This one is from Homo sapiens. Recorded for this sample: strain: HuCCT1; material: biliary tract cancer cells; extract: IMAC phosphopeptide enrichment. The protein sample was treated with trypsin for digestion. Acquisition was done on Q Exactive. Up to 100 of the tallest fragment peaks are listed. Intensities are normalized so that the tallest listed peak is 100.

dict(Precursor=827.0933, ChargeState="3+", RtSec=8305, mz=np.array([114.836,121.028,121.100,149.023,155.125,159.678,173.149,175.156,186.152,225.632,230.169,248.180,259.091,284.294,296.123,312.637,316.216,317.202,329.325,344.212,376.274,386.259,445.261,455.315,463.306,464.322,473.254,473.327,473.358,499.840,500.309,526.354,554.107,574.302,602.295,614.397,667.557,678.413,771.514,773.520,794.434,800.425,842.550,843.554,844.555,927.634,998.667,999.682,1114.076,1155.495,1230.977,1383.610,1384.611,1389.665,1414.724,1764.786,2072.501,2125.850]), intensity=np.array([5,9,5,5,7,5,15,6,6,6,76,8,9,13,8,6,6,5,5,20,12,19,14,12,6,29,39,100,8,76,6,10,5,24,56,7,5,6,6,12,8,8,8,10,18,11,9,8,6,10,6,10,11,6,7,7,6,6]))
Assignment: [TMT6plex]-NEEPS[Phospho]EEEIDAPK[TMT6plex]PK[TMT6plex] (confidence 0.99)
Mods: a TMT 6/10/11-plex tag on the N-terminus, phosphorylation on S5, a TMT 6/10/11-plex tag on K13 and a TMT 6/10/11-plex tag on K15
Molecular formula: C96[13C]12H175N21[15N]3O39P
Calculated monoisotopic mass: 2478.2500 Da
Mass error: +3.3 ppm
Explained intensity: 66%
Cleavages seen: 8 of 14
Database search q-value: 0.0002
Species: Homo sapiens
Observed mass: 2478.258 Da
Matched peaks: 230.17 [whole tag]; 259.09 [internal EE]; 316.22 [a_1]; 344.21 [b_1]; 376.27 [y_1]; 445.26 [a_2]; 455.32 [y_2-H2O]; 464.32 [y_4(2+)]; 473.25 [b_2]; 473.33 [y_2]; 499.84 [y_5(2+)]; 526.35 [internal APK[TMT6plex]]; 574.30 [a_3]; 602.30 [b_3]; 678.41 [y_8(2+)]; 794.43 [precursor-H3PO4(3+)]; 927.63 [y_4]; 998.67 [y_5]; 1155.50 [b_8-H3PO4]; 1383.61 [b_10-H3PO4]; 1384.61 [b_10-H3PO4 isotope]